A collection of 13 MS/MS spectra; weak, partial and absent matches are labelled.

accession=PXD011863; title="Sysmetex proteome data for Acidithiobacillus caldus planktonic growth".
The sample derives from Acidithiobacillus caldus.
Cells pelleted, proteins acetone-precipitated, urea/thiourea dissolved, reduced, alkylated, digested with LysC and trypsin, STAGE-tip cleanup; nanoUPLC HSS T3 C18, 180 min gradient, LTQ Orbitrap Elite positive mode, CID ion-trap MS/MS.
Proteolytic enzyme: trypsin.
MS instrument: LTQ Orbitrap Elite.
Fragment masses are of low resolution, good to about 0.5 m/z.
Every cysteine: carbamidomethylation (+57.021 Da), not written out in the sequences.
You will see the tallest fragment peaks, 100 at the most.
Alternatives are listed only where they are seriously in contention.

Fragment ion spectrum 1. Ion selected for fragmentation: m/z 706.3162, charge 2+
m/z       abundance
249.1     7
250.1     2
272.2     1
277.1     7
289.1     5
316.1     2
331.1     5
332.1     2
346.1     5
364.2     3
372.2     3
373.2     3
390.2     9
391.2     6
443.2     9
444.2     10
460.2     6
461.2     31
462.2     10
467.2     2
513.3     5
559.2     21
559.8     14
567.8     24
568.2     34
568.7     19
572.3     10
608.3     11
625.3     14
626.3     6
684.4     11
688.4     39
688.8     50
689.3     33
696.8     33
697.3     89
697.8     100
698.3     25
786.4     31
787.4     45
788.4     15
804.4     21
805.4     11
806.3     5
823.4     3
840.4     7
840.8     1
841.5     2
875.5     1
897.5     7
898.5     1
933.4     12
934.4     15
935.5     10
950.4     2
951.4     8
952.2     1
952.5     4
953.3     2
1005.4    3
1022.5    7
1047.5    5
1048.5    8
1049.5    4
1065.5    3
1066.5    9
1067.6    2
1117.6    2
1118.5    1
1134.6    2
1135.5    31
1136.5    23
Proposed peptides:
1. FESNFNTQ[Ammonia-loss]ATNR (55%)
2. FESNFN[Ammonia-loss]TQATNR (20%)
3. something else (25%)
Annotated peaks for the first candidate: 249.1 is a2 | 277.1 is b2 | 289.1 is y2 | 346.1 is b3-H2O | 364.2 is b3 | 372.2 is y3-H2O | 390.2 is y3 | 443.2 is y4-H2O | 444.2 is y4-NH3 | 460.2 is b4-H2O | 461.2 is y4 | 462.2 is y4 M+1 | 559.2 is y10-H2O^2+ | 568.2 is y10^2+ | 572.3 is y5 | 608.3 is b5-NH3 | 625.3 is b5 | 626.3 is b5 M+1 | 697.8 is p-H2O^2+ | 787.4 is y7 | 788.4 is y7 M+1 | 823.4 is b7-NH3 | 840.4 is b7 | 933.4 is b8-H2O | 934.4 is y8 | 935.5 is y8 M+1 | 951.4 is b8 | 1005.4 is b9-NH3 | 1022.5 is b9 | 1048.5 is y9 | 1049.5 is y9 M+1 | 1117.6 is y10-H2O | 1135.5 is y10 | 1136.5 is y10 M+1

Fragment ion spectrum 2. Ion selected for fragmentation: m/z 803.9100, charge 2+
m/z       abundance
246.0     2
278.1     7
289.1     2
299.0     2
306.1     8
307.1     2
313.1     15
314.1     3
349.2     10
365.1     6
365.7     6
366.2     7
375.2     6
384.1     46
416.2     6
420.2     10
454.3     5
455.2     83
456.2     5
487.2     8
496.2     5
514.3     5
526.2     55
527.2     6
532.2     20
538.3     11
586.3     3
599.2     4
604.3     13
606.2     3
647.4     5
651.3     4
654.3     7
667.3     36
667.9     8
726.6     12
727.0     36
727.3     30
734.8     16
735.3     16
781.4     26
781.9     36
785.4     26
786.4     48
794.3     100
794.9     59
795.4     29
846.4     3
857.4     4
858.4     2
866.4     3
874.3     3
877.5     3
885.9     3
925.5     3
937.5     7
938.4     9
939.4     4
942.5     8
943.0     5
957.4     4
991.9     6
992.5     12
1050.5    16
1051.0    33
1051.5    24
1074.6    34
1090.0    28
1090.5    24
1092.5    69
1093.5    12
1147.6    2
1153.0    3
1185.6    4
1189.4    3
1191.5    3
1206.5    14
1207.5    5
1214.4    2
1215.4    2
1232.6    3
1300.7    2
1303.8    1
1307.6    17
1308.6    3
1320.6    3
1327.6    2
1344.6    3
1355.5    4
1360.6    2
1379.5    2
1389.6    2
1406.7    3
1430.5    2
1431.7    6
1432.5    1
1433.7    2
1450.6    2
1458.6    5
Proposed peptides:
1. QAVTNPENTIYEVK selected as M+1 (99%)
Annotated peaks: 299.0 is b3 | 375.2 is y3 | 496.2 is b5-H2O | 514.3 is b5 | 538.3 is y4 | 651.3 is y5 | 654.3 is y11^2+ | 735.3 is y6-NH3 | 794.3 is p-H2O^2+ | 866.4 is y7 | 937.5 is b9-H2O | 938.4 is b9-NH3 | 939.4 is b9-NH3 M+1 | 1050.5 is b10-H2O | 1051.5 is b10-NH3 | 1092.5 is y9 | 1093.5 is y9 M+1 | 1206.5 is y10 | 1207.5 is y10 M+1 | 1307.6 is y11 | 1308.6 is y11 M+1 | 1360.6 is b12 | 1406.7 is y12 | 1431.7 is a13

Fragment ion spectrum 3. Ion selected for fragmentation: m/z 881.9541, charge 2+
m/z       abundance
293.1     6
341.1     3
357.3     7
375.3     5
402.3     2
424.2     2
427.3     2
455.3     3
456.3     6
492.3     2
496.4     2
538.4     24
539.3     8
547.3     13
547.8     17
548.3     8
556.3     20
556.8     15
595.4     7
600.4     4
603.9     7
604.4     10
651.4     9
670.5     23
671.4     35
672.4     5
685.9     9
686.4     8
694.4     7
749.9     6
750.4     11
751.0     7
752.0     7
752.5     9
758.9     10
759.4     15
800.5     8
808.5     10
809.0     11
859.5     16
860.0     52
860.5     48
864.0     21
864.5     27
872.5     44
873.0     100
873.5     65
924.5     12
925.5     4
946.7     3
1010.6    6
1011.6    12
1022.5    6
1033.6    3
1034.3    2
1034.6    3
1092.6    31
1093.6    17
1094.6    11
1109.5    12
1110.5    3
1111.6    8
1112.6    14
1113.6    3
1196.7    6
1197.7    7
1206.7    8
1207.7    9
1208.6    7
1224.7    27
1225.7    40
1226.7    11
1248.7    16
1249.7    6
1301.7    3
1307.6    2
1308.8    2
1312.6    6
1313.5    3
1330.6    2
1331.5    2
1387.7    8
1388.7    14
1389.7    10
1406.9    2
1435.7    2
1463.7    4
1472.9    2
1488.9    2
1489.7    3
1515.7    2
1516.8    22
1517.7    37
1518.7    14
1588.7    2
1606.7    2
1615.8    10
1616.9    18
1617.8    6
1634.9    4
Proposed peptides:
1. RQ[Deamidated]AVTNPENTIYEVK (80%)
2. RQAVTNPEN[Deamidated]TIYEVK (10%)
Annotated peaks for the first candidate: 375.3 is y3 | 456.3 is b4 | 538.4 is y4 | 556.8 is b10^2+ | 603.9 is y10^2+ | 651.4 is y5 | 671.4 is b6 | 672.4 is b6 M+1 | 750.4 is b7-H2O | 752.5 is y6 | 759.4 is b13^2+ | 809.0 is b14^2+ | 873.0 is p-H2O^2+ | 1011.6 is b9 | 1092.6 is y9 | 1093.6 is y9 M+1 | 1112.6 is b10 | 1113.6 is b10 M+1 | 1197.7 is a11 | 1206.7 is y10 | 1207.7 is b11-H2O | 1225.7 is b11 | 1226.7 is b11 M+1 | 1388.7 is b12 | 1389.7 is b12 M+1 | 1517.7 is b13 | 1518.7 is b13 M+1 | 1606.7 is y14 | 1616.9 is b14 | 1617.8 is b14 M+1

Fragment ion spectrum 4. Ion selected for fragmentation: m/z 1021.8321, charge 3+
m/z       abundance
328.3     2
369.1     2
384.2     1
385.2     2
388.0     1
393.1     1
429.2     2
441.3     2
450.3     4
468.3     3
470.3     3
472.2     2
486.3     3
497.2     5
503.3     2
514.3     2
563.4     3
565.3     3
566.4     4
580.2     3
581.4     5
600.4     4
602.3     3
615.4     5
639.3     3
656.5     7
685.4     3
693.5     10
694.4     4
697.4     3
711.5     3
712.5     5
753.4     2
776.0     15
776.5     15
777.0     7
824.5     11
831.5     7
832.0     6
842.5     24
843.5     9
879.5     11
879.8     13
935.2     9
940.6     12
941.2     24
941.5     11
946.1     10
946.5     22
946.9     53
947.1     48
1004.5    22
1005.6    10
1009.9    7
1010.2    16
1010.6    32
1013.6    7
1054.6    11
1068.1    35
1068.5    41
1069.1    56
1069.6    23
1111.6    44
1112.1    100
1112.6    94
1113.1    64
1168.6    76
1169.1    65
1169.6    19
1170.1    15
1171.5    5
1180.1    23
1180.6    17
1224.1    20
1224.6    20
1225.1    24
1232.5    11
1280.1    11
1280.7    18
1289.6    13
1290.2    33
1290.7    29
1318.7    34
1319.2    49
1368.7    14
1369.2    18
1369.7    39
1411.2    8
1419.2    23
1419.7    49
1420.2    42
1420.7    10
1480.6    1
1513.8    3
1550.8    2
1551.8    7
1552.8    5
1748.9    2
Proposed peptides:
1. LITTGNQLSPDMIQ[Deamidated]PDHFPDWGPNIQK (80%)
2. something else (20%)
Annotated peaks: 328.3 is b3 | 429.2 is b4 | 468.3 is b5-H2O | 486.3 is b5 | 581.4 is y5-H2O | 600.4 is b6 | 639.3 is y6-NH3 | 656.5 is y6 | 711.5 is b7-NH3 | 776.0 is y13^2+ | 824.5 is y7-H2O or b8-NH3 | 831.5 is y14-H2O^2+ | 842.5 is y7 | 843.5 is y7 M+1 | 879.5 is y23^3+ | 940.6 is y8-NH3 or y25-H2O^3+ | 946.9 is y25^3+ | 1054.6 is y9 | 1068.5 is y18^2+ | 1111.6 is b20^2+ | 1168.6 is y20^2+ | 1232.5 is y21^2+ | 1280.7 is y22-H2O^2+ | 1289.6 is y22^2+ | 1368.7 is y24^2+ | 1419.2 is y25^2+ | 1513.8 is b14 | 1550.8 is y13

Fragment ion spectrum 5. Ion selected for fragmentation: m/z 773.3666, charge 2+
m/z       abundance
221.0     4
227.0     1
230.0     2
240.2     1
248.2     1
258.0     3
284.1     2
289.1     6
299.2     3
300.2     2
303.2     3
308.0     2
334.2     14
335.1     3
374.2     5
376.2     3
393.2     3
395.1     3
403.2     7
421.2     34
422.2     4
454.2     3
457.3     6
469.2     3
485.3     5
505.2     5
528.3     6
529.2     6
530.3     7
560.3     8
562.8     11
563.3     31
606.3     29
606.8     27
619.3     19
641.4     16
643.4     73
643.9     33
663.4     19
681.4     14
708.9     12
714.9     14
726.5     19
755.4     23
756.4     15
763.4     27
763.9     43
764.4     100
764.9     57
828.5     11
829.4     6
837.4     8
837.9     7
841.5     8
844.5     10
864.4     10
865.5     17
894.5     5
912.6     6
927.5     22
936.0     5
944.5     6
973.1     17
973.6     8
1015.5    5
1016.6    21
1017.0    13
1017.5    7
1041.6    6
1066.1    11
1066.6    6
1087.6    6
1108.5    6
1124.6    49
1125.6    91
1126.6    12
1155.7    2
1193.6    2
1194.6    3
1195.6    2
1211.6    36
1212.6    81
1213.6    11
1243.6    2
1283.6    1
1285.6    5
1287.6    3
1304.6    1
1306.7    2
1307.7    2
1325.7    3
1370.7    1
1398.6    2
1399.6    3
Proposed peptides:
1. GYISPYFVNNQ[Deamidated]DK (70%)
2. GYISPYFVNN[Deamidated]QDK (10%)
3. something else (20%)
Annotated peaks for the first candidate: 221.0 is b2 | 334.2 is b3 | 374.2 is y3-NH3 | 393.2 is a4 | 403.2 is b4-H2O | 421.2 is b4 | 422.2 is b4 M+1 | 505.2 is y4 | 563.3 is y9^2+ | 606.8 is y10^2+ | 619.3 is y5 | 663.4 is b6-H2O or y11^2+ | 681.4 is b6 | 764.4 is p-H2O^2+ | 828.5 is b7 | 829.4 is b7 M+1 | 865.5 is y7 | 927.5 is b8 | 1041.6 is b9 | 1108.5 is y9-NH3 | 1125.6 is y9 | 1126.6 is y9 M+1 | 1155.7 is b10 | 1194.6 is y10-H2O | 1212.6 is y10 | 1213.6 is y10 M+1 | 1325.7 is y11 | 1399.6 is b12

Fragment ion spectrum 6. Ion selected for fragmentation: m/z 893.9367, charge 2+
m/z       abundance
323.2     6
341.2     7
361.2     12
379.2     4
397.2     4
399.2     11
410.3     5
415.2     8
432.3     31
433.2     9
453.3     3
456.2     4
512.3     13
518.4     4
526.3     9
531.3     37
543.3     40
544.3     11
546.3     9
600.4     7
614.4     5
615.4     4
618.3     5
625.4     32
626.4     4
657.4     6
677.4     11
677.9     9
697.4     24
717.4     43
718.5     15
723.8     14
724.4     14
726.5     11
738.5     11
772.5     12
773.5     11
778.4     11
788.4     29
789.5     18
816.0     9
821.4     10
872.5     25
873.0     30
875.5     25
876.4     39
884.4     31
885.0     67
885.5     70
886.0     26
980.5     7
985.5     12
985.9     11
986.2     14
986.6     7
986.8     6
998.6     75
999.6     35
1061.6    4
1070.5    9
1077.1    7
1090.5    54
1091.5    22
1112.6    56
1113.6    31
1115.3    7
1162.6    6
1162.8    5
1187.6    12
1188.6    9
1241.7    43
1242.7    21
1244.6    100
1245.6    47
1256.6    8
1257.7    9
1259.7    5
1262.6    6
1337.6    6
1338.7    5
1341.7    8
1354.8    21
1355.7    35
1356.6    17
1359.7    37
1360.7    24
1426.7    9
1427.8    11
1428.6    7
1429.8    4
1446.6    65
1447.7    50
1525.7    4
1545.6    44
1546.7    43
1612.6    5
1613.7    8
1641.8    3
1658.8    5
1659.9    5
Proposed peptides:
1. KIVSDGN[Ammonia-loss]GMNAWVAWR (85%)
2. something else (15%)
Annotated peaks: 323.2 is b3-H2O | 341.2 is b3 | 361.2 is y2 | 410.3 is b4-H2O | 415.2 is y3-NH3 | 432.3 is y3 | 433.2 is y3 M+1 | 526.3 is b5-NH3 | 531.3 is y4 | 543.3 is b5 | 544.3 is b5 M+1 | 600.4 is b6 | 697.4 is b7 | 717.4 is y5 | 718.5 is y5 M+1 | 723.8 is y13^2+ | 788.4 is y6 | 789.5 is y6 M+1 | 885.0 is p-H2O^2+ | 1070.5 is b11 | 1090.5 is y9 | 1091.5 is y9 M+1 | 1187.6 is y10 | 1188.6 is y10 M+1 | 1244.6 is y11 | 1245.6 is y11 M+1 | 1256.6 is b12 | 1337.6 is b13-H2O | 1341.7 is y12-H2O | 1355.7 is b13 | 1356.6 is b13 M+1 | 1359.7 is y12 | 1360.7 is y12 M+1 | 1426.7 is b14 | 1446.6 is y13 | 1447.7 is y13 M+1 | 1545.6 is y14 | 1546.7 is y14 M+1 | 1612.6 is b15 | 1641.8 is y15-NH3 | 1658.8 is y15 | 1659.9 is y15 M+1

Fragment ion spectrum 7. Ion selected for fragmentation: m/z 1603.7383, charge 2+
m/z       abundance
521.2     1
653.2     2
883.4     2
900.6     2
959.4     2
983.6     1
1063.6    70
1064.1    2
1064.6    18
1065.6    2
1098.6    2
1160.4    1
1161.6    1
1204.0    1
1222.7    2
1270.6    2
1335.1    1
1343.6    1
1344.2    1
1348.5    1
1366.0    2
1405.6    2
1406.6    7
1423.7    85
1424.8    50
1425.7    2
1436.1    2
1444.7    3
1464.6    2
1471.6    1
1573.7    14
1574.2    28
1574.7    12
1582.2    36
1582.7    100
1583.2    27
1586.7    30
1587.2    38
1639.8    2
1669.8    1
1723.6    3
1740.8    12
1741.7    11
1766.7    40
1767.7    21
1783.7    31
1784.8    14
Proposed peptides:
1. [Carbamyl]-FESNFNTQATNRNTDGSTDYGILQINSR (35%)
2. something else (65%)
Annotated peaks: 900.6 is y8 | 1063.6 is y9 | 1098.6 is y20^2+ | 1405.6 is y13-H2O | 1406.6 is y13-NH3 | 1423.7 is y13 | 1424.8 is y13 M+1 | 1444.7 is y26^2+ | 1766.7 is b15-NH3 | 1767.7 is b15-NH3 M+1 | 1783.7 is b15 | 1784.8 is b15 M+1

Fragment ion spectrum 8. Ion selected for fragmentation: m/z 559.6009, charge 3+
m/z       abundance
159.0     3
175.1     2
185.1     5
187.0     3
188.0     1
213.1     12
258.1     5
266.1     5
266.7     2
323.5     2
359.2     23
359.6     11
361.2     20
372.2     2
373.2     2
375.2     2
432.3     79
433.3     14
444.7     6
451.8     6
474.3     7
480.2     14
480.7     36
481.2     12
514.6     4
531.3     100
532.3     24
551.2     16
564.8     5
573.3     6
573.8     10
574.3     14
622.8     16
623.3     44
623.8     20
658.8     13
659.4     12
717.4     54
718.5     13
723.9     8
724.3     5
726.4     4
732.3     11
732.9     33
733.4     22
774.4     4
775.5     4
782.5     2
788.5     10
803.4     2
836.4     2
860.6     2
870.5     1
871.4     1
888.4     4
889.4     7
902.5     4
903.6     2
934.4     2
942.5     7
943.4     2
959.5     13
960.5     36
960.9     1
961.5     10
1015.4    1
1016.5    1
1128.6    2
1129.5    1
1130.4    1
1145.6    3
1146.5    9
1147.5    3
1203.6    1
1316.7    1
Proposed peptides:
1. IVSDGN[Deamidated]GMNAWVAWR (95%)
Annotated peaks: 159.0 is immonium W | 213.1 is b2 | 266.1 is y4^2+ | 359.2 is y5^2+ | 361.2 is y2 | 432.3 is y3 | 433.3 is y3 M+1 | 451.8 is y7^2+ | 480.7 is b10^2+ | 531.3 is y4 | 532.3 is y4 M+1 | 564.8 is b11-H2O^2+ | 573.8 is b11^2+ | 623.3 is b12^2+ | 658.8 is b13^2+ | 717.4 is y5 | 718.5 is y5 M+1 | 723.9 is y13-H2O^2+ | 732.9 is y13^2+ | 775.5 is b8 | 782.5 is y14^2+ | 788.5 is y6 | 889.4 is b9 | 902.5 is y7 | 903.6 is y7 M+1 | 942.5 is b10-H2O | 960.5 is b10 | 1146.5 is b11 | 1147.5 is b11 M+1 | 1316.7 is b13

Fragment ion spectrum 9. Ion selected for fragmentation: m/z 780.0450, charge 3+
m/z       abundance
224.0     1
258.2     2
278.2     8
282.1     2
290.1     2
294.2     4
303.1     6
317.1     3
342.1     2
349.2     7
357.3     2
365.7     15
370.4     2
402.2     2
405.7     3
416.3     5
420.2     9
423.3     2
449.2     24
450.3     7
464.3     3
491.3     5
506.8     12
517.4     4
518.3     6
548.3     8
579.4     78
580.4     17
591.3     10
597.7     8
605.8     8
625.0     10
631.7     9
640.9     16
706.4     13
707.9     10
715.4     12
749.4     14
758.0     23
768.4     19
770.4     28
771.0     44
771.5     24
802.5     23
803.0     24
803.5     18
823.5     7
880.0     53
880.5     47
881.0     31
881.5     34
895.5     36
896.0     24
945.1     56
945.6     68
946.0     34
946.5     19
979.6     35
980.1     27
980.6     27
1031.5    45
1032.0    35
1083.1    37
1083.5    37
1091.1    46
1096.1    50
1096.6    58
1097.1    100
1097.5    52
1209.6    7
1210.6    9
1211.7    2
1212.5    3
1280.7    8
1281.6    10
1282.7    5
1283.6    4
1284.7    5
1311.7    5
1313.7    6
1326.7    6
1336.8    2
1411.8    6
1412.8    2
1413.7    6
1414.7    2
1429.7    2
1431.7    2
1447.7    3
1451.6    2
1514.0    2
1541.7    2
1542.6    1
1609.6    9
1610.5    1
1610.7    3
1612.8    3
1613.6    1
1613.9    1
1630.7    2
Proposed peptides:
1. RHGLDNYRGYSLGN[Deamidated]WVCAAK (70%)
2. RHGLDNYRGYSLGNWVCAAK selected as M+1 (15%)
3. something else (15%)
Annotated peaks for the first candidate: 294.2 is b2 | 449.2 is y4 | 450.3 is y4 M+1 | 464.3 is b4 | 506.8 is b8^2+ | 548.3 is y5 | 579.4 is b5 | 580.4 is b5 M+1 | 597.7 is b15^3+ | 707.9 is b12-H2O^2+ or b18^3+ | 803.0 is b14^2+ | 823.5 is y14^2+ | 880.5 is y15^2+ | 896.0 is b15^2+ | 945.6 is b16^2+ | 1096.6 is b19^2+ | 1326.7 is y12

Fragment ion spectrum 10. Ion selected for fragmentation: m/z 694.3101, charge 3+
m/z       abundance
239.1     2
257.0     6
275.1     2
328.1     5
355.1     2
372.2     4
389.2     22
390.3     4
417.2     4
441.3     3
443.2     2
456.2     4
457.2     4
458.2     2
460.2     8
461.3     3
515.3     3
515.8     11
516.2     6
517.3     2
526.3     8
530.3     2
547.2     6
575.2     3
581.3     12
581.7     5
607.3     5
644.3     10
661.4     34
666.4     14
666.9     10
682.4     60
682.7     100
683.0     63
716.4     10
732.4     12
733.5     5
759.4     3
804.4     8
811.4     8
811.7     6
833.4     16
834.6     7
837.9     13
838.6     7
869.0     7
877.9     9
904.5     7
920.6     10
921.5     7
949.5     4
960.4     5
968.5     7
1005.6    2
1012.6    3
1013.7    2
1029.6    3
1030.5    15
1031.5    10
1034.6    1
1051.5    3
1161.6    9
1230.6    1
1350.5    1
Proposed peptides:
1. ANAAQ[Deamidated]STADQAMSTANSANQK (75%)
2. ANAAQSTADQ[Deamidated]AMSTANSANQK (10%)
3. AN[Deamidated]AAQSTADQAMSTANSANQK (5%)
Annotated peaks for the first candidate: 275.1 is y2 | 328.1 is b4 | 372.2 is y3-NH3 | 389.2 is y3 | 390.3 is y3 M+1 | 417.2 is y8^2+ | 457.2 is b5 | 460.2 is y4 | 461.3 is y4 M+1 | 515.8 is b11^2+ | 530.3 is y5-NH3 | 547.2 is y5 | 581.3 is b12^2+ | 644.3 is y6-NH3 | 661.4 is y6 | 666.4 is b14-H2O^2+ | 683.0 is y13^2+ | 716.4 is b8 | 732.4 is y7 | 733.5 is y7 M+1 | 811.4 is b17^2+ | 833.4 is y8 | 834.6 is y8 M+1 | 837.9 is b18-H2O^2+ | 920.6 is y9 | 921.5 is y9 M+1 | 1005.6 is y20^2+ | 1012.6 is b11-H2O | 1013.7 is b11-H2O M+1 | 1030.5 is b11 | 1031.5 is b11 M+1 | 1051.5 is y10 | 1161.6 is b12 | 1230.6 is b13-H2O

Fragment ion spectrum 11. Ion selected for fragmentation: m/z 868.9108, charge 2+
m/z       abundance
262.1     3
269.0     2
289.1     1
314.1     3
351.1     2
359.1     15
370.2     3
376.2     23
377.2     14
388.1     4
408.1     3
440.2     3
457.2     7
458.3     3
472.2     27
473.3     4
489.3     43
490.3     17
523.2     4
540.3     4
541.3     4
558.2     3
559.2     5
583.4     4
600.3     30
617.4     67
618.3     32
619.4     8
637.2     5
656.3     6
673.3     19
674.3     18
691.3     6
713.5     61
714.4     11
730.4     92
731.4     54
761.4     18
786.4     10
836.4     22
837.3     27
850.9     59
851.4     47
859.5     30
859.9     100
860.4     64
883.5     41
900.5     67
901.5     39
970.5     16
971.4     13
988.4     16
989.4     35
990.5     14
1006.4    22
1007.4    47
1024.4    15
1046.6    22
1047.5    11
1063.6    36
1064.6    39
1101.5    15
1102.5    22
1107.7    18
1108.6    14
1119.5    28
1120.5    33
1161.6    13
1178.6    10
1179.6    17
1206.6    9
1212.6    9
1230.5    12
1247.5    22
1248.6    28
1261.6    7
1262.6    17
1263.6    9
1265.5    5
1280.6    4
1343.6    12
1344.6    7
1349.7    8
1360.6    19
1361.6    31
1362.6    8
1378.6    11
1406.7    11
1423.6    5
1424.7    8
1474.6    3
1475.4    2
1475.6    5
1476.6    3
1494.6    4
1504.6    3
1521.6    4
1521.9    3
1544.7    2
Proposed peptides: no confident match

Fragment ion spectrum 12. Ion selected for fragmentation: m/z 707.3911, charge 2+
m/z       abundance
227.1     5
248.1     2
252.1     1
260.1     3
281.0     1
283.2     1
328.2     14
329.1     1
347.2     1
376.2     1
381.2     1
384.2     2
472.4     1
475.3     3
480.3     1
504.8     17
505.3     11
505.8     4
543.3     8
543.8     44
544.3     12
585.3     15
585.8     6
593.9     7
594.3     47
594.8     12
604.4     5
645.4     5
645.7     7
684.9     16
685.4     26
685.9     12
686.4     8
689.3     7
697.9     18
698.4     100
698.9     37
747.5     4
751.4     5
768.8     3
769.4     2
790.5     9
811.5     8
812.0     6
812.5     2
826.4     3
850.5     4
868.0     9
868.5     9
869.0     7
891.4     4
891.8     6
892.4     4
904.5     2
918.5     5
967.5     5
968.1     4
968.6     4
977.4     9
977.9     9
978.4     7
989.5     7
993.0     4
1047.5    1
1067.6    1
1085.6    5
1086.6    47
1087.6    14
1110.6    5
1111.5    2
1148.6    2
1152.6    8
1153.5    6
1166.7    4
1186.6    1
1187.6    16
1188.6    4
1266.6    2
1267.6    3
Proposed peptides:
1. LLTPAQWQ[Deamidated]QVTK (65%)
2. LLTPAQ[Deamidated]WQQVTK (20%)
3. LLTPAQWQQ[Deamidated]VTK (10%)
Annotated peaks for the first candidate: 227.1 is b2 | 248.1 is y2 | 328.2 is b3 | 347.2 is y3 | 475.3 is y4 | 543.8 is y9^2+ | 585.3 is y10-H2O^2+ | 594.3 is y10^2+ | 604.4 is y5 | 698.4 is p-H2O^2+ | 790.5 is y6 | 918.5 is y7 | 989.5 is y8 | 1067.6 is b9 | 1086.6 is y9 | 1087.6 is y9 M+1 | 1148.6 is b10-H2O | 1166.7 is b10 | 1187.6 is y10 | 1188.6 is y10 M+1 | 1267.6 is b11

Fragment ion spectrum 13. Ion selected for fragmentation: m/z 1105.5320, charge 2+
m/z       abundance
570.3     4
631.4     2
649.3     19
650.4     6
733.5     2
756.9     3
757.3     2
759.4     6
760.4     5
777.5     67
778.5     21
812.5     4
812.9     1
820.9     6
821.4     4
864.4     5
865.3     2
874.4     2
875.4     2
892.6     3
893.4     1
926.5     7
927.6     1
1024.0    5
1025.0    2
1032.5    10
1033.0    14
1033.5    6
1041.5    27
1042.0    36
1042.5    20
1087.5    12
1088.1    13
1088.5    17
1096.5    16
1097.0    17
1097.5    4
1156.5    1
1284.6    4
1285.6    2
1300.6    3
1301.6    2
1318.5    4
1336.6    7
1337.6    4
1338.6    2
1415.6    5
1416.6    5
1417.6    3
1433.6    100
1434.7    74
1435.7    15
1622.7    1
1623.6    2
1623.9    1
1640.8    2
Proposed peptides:
1. HGFIDRAEQYTN[Deamidated]SQGTTRK (90%)
Annotated peaks: 570.3 is b5 | 759.4 is y7-H2O | 777.5 is y7 | 778.5 is y7 M+1 | 820.9 is y14^2+ | 874.4 is y8-H2O | 892.6 is y8 | 893.4 is y8 M+1 | 926.5 is b8 | 927.6 is b8 M+1 | 1033.0 is b18^2+ | 1096.5 is p-H2O^2+ | 1284.6 is y11 | 1285.6 is y11 M+1 | 1300.6 is b11-H2O | 1318.5 is b11 | 1415.6 is b12-H2O | 1433.6 is b12 | 1434.7 is b12 M+1 | 1640.8 is y14